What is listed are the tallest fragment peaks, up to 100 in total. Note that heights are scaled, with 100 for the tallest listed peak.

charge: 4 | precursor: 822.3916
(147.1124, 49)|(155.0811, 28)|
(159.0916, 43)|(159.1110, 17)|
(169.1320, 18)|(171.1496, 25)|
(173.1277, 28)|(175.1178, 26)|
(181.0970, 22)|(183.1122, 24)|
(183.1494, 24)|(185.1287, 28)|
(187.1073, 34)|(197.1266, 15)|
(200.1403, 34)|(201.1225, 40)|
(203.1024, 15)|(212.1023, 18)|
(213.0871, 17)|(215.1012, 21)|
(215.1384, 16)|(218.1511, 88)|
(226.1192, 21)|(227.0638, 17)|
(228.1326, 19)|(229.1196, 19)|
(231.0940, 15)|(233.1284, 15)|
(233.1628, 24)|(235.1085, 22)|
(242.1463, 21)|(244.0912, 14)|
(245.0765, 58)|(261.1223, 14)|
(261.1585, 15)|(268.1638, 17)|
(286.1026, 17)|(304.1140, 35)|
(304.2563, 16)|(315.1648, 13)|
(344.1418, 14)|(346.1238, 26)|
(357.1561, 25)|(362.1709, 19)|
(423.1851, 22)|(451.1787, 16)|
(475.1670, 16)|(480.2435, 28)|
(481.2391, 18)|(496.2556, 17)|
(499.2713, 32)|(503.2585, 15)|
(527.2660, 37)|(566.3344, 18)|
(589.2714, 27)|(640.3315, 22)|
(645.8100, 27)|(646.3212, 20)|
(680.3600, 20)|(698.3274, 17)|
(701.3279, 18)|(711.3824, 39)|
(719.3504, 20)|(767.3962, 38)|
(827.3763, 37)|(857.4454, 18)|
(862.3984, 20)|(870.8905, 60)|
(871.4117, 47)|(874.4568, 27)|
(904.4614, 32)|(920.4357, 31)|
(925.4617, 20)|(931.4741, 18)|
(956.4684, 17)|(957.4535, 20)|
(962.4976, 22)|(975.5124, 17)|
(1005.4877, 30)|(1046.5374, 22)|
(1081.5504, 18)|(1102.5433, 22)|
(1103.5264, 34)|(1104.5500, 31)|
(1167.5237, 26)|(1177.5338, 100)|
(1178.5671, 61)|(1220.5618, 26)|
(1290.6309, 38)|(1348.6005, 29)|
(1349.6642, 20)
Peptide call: GPMAGILAYTEDEVVSTDFLGDTHSSIFDAK
How sure: confident, 99%
Elemental formula: C145H220N34O51S | Theoretical neutral mass: 3285.5387 Da | Error: -0.4 ppm | Bond coverage: 21 of 30 | From protein: Glyceraldehyde-3-phosphate dehydrogenase, testis-specific (GAPDHS, O14556) | Protein positions: 340-370 | Protein's organism: Homo sapiens | Measured neutral mass: 3285.537 Da | Residues the ladder does not order: G1-P2, M3-A4, G5-I6, L7-A8, D12-E13, T17-D18, G21-D22, S26-I27, F28-D29
Ion assignments: y1 at 147.11, b2 at 155.08, y2-H2O at 200.14, y2-NH3 at 201.12, y2 at 218.15, int(STD-H2O) at 286.10, int(STD) at 304.11, y3-H2O at 315.16, int(DEV) at 344.14, int(TED) at 346.12, b4 at 357.16, int(STDF) at 451.18, int(TEDE) at 475.17, y4 at 480.24, a6 at 499.27, y9^2+ at 503.26, b6 at 527.27, y11^2+ at 589.27, y12^2+ at 645.81, y6 at 680.36, b8 at 711.38, y13^2+ at 719.35, y7 at 767.40, y15^2+ at 827.38, y16-NH3^2+ at 862.40, y16^2+ at 870.89, b9 at 874.46, y8 at 904.46, y17^2+ at 920.44, b10 at 975.51, y9 at 1005.49, b11 at 1104.55, y11 at 1177.53, y12 at 1290.63, b13 at 1348.60

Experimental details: Taxon: Homo sapiens. Digestion of the proteins employed trypsin. The measurements were made on Q Exactive HF.